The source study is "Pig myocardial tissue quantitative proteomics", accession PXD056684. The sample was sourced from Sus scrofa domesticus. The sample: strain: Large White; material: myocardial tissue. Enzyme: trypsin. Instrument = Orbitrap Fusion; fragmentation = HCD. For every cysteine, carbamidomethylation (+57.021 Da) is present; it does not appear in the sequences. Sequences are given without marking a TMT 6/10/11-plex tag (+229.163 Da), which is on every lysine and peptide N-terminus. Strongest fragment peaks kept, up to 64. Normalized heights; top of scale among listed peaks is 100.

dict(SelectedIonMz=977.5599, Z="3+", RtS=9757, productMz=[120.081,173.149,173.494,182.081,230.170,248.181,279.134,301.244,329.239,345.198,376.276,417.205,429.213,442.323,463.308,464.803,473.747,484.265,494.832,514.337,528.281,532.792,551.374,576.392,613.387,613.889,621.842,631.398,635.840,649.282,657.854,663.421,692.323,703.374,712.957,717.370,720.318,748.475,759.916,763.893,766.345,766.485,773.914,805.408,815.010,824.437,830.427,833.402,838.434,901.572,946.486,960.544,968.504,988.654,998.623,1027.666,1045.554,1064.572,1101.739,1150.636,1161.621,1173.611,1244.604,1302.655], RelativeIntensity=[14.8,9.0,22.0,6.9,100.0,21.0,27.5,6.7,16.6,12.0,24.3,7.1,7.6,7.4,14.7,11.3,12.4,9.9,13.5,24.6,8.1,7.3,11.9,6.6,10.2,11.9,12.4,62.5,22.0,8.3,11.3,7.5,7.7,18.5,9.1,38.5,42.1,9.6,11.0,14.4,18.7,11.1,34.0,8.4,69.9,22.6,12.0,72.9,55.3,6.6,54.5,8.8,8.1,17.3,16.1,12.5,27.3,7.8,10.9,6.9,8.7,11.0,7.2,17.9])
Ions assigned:
* 376.28 = y1+
* 463.31 = y2+
* 631.40 = y4+
* 988.65 = y5+
* 494.83 = y5++
* 1101.74 = y6+
* 551.37 = y6++
* 766.49 = y10++
* 815.01 = y11++
* 345.20 = b1+
* 649.28 = b4+
* 720.32 = b5+
* 833.40 = b6+
* 946.49 = b7+
* 1045.55 = b8+
* 1173.61 = b9+
* 1302.66 = b10+
* 1150.64 = b17++
* 613.39 = y4-H2O+
* 692.32 = a5+
* 805.41 = a6+
* 429.21 = int PPSF
* 528.28 = int PPSFV
* 901.57 = int PSFVIK
* 120.08 = imm F
* 230.17 = whole tag
Proposed peptide: DCSGALIVQEPPSFVIKPASK
Confidence in the match: 99%
Molecular formula: C124[13C]12H223N28[15N]3O37S; Calculated monoisotopic mass: 2929.6556 Da; Error: +0.8 ppm; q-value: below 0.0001; Measured neutral mass: 2929.658 Da